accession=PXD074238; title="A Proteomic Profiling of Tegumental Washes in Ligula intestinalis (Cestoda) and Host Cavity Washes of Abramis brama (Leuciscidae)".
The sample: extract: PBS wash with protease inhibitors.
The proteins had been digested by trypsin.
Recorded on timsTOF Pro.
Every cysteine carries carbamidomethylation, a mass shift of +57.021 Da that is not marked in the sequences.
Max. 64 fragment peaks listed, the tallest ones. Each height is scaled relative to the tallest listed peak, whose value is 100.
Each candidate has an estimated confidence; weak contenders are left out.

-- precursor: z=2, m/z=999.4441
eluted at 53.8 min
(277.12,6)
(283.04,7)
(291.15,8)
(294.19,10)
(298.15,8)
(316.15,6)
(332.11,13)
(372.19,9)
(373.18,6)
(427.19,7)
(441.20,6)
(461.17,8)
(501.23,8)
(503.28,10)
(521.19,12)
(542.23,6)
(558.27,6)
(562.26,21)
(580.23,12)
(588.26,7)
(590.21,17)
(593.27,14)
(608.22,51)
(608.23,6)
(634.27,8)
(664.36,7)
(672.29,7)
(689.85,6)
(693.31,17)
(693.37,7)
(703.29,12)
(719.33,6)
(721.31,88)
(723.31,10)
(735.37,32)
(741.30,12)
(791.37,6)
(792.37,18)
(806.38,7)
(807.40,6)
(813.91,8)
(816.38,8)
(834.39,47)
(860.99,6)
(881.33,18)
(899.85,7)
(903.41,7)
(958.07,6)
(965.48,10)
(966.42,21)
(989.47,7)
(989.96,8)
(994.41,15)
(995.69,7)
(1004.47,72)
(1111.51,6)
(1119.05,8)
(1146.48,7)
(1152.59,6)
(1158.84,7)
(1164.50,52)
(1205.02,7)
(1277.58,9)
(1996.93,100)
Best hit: SEDFELICPNTPDTTMK, fairly high
Calculated mass: 1996.8758 Da | Explained intensity: 47% | Backbone bonds with an ion: 5 of 16
Ion assignments: 277.12 (FE internal), 332.11 (b3), 461.17 (b4-H2O), 503.28 (FELI internal), 590.21 (b5-H2O), 608.22 (b5), 693.31 (a6), 703.29 (b6-H2O), 721.31 (b6), 816.38 (b7-H2O), 834.39 (b7), 966.42 (a8), 994.41 (b8), 1004.47 (y9), 1146.48 (y10-H2O), 1164.50 (y10), 1277.58 (y11)